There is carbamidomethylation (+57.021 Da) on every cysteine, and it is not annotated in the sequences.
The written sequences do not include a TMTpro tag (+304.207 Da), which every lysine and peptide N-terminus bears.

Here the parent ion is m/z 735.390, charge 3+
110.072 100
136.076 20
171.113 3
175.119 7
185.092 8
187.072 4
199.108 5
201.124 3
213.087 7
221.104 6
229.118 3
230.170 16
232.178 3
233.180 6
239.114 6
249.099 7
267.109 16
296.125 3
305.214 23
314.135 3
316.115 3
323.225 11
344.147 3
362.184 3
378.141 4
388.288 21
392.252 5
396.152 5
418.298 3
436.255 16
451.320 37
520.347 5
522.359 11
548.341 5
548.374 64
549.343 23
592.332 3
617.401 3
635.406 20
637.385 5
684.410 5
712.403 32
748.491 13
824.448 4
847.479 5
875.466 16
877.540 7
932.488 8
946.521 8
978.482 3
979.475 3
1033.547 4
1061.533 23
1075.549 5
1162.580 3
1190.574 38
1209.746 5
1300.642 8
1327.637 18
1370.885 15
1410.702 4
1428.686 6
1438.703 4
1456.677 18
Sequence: MLYYGEEHELSPK (almost certain)
PTMs: only the fixed ones
Monoisotopic mass: 2203.1480 Da
Explained intensity: 73%
Cleavages seen: 12 of 12
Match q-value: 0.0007
Precursor neutral mass: 2203.148 Da
Stretches of unproven order: none
What each peak is:
110.072 100 imm. H
136.076 20 imm. Y
171.113 3 n/a
175.119 7 n/a
185.092 8 internal SP
187.072 4 internal GE
199.108 5 n/a
201.124 3 internal LS
213.087 7 n/a
221.104 6 n/a
229.118 3 n/a
230.170 16 n/a
232.178 3 n/a
233.180 6 n/a
239.114 6 internal EH-28
249.099 7 internal EH-18
267.109 16 internal EH
296.125 3 n/a
305.214 23 cleaved tag
314.135 3 n/a
316.115 3 internal GEE
323.225 11 n/a
344.147 3 n/a
362.184 3 n/a
378.141 4 internal EEH-18
388.288 21 n/a
392.252 5 n/a
396.152 5 internal EEH
418.298 3 n/a
436.255 16 b1
451.320 37 y1
520.347 5 n/a
522.359 11 n/a
548.341 5 n/a
548.374 64 y2
549.343 23 b2
592.332 3 n/a
617.401 3 y3-18
635.406 20 y3
637.385 5 n/a
684.410 5 a3
712.403 32 b3
748.491 13 y4
824.448 4 n/a
847.479 5 n/a
875.466 16 b4
877.540 7 y5
932.488 8 b5
946.521 8 n/a
978.482 3 n/a
979.475 3 n/a
1033.547 4 n/a
1061.533 23 b6
1075.549 5 n/a
1162.580 3 a7
1190.574 38 b7
1209.746 5 n/a
1300.642 8 n/a
1327.637 18 b8
1370.885 15 n/a
1410.702 4 n/a
1428.686 6 a9
1438.703 4 n/a
1456.677 18 b9

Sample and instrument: The sample under study is from Homo sapiens. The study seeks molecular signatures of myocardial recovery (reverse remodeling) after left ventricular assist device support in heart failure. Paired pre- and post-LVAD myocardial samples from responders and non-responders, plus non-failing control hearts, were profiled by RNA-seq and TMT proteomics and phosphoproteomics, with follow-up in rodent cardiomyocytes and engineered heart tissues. The protease used was trypsin. For these measurements the instrument was Q Exactive HF-X. The peak lists were processed by MaxQuant, which moves fragments of known charge to their 1+ m/z.